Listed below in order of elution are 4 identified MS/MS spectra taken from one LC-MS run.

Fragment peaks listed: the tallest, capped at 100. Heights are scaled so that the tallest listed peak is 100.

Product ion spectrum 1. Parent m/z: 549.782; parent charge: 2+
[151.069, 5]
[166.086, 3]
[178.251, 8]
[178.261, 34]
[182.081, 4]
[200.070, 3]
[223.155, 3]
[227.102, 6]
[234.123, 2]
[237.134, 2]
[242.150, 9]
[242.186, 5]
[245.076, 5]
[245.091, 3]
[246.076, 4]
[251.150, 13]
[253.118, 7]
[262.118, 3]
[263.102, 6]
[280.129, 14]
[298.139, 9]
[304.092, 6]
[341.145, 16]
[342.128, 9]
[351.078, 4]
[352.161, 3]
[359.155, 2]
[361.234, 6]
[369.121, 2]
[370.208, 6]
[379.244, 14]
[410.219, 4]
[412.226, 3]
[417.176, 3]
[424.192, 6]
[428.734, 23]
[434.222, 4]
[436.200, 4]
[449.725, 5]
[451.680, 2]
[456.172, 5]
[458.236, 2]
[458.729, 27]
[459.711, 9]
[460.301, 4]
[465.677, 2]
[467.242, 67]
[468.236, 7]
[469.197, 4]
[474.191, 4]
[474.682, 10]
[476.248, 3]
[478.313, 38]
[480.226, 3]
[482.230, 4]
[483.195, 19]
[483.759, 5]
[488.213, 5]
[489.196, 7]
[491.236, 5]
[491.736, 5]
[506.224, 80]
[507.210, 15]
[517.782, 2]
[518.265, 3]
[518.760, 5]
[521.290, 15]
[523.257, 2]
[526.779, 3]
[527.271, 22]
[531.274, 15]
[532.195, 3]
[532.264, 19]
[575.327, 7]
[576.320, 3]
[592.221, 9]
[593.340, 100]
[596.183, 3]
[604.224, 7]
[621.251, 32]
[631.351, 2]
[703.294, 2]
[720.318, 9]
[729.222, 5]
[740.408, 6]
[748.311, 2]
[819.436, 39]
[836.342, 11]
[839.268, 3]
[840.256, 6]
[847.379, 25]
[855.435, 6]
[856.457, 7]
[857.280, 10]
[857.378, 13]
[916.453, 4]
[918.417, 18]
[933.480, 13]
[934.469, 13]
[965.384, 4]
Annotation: 166.086 y1, 280.129 y2, 506.224 y4, 621.251 y5, 720.318 y6, 857.378 y7, 242.186 b2, 379.244 b3, 478.313 b4, 593.340 b5, 819.436 b7, 410.219 b7^2, 933.480 b8, 467.242 b8^2, 262.118 y2-18, 263.102 y2-17, 488.213 y4-18, 489.196 y4-17, 604.224 y5-17, 703.294 y6-17, 361.234 b3-18, 460.301 b4-18, 575.327 b5-18, 916.453 b8-17, 458.236 b8-18^2, 458.729 b8-17^2, 223.155 int. LH-28, 227.102 int. PE, 237.134 int. HV, 251.150 int. LH, 341.145 int. PEN, 342.128 int. DPE, 352.161 int. HVD, 456.172 int. DPEN
Hits:
1) KLHVDPENF | 99%
Backbone bonds with an ion: 6 of 8; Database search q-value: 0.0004; Precursor neutral mass: 1097.549 Da

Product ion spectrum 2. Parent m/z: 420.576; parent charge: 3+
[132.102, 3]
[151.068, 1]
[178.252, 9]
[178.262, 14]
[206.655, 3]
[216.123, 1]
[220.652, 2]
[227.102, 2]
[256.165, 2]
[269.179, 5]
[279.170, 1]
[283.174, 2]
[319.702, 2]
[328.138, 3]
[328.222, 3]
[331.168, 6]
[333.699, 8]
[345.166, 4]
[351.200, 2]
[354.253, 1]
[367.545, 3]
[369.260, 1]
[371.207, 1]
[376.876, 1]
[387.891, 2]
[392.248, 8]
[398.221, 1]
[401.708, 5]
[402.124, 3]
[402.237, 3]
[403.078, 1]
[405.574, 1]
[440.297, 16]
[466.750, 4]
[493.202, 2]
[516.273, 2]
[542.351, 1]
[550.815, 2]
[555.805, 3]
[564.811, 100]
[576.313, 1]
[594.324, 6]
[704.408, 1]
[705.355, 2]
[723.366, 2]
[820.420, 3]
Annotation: 132.102 y1, 328.222 y3, 594.324 y5, 723.366 y6, 820.420 y7, 369.260 b3, 440.297 b4, 220.652 b4^2, 269.179 b5^2, 333.699 b6^2, 398.221 b7^2, 466.750 b8^2, 564.811 b10^2, 576.313 y5-18, 705.355 y6-18, 401.708 y7-18^2, 555.805 b10-18^2, 227.102 int. PE, 493.202 int. PEEH
Hits:
1) LRVAPEEHPVL | 99%
Backbone bonds with an ion: 7 of 10; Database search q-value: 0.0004; Precursor neutral mass: 1258.706 Da

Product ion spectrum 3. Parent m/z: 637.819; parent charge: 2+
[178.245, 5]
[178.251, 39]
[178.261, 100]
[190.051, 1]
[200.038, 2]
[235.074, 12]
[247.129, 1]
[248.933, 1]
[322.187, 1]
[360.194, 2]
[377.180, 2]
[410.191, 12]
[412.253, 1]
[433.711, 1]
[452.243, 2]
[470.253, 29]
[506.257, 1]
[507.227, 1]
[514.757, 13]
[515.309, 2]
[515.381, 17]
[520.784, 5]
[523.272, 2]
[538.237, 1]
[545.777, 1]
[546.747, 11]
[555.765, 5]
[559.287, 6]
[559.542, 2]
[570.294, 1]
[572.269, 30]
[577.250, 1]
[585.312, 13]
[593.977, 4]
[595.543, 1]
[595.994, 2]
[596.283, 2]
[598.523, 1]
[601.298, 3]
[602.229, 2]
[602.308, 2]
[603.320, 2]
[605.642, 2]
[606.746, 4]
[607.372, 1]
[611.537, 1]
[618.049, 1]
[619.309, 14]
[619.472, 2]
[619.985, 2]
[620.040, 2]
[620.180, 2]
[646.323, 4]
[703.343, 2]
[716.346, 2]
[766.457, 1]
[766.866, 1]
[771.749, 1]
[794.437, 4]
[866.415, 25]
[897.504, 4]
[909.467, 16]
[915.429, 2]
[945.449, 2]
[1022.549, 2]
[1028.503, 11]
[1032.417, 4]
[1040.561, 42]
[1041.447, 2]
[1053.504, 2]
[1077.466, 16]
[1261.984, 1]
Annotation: 247.129 y2, 716.346 y7, 1040.561 y10, 520.784 y10^2, 235.074 b2, 559.287 b5, 646.323 b6, 703.343 b7, 915.429 b9, 1028.503 b10, 514.757 b10^2, 572.269 b11^2, 1022.549 y10-18, 412.253 int. PKVS
Hits:
1) SM[+15.9949]PKVSGPDLDL | 99%
Backbone bonds with an ion: 7 of 11; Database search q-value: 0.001; Precursor neutral mass: 1273.623 Da

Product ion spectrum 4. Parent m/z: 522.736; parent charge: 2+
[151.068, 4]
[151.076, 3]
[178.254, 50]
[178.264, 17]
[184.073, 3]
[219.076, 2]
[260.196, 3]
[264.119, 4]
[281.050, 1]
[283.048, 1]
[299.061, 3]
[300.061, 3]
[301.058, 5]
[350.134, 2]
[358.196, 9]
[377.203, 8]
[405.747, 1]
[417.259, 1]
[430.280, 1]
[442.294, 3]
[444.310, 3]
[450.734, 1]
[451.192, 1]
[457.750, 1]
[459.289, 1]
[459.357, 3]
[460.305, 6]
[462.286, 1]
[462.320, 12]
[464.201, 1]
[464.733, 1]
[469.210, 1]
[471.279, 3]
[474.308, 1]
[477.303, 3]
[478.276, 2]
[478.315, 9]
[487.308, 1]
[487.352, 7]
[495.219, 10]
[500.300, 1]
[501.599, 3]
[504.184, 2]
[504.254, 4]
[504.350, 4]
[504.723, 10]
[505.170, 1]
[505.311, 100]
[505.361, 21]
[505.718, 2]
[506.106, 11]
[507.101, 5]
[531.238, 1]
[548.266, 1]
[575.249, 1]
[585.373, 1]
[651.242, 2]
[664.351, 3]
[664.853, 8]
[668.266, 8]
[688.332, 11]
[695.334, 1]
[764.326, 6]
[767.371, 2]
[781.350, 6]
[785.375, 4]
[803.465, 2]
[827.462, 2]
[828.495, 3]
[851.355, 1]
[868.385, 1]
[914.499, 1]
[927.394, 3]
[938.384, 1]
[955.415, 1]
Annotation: 264.119 y3, 377.203 y4, 548.266 y6, 695.334 y7, 350.134 b3, 668.266 b6, 781.350 b7, 868.385 b8, 955.415 b9, 531.238 y6-17, 651.242 b6-17, 764.326 b7-17, 851.355 b8-17, 938.384 b9-17
Hits:
1) FDSFGNLSSA | 90%
Backbone bonds with an ion: 6 of 9; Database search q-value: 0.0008; Precursor neutral mass: 1043.457 Da

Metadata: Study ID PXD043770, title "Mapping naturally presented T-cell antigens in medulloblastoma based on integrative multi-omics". Sample species: Homo sapiens. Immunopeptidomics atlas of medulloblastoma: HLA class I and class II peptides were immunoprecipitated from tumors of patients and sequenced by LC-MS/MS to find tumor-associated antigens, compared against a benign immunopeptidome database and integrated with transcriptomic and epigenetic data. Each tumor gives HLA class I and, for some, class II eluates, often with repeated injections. Experimental condition: material: brain tumor tissue; clinical group: medulloblastoma; extract: HLA class I immunoprecipitation (W6/32). No protease digestion was performed before the peptides were measured. MS2 spectra: CID, acquired on Orbitrap Fusion Lumos.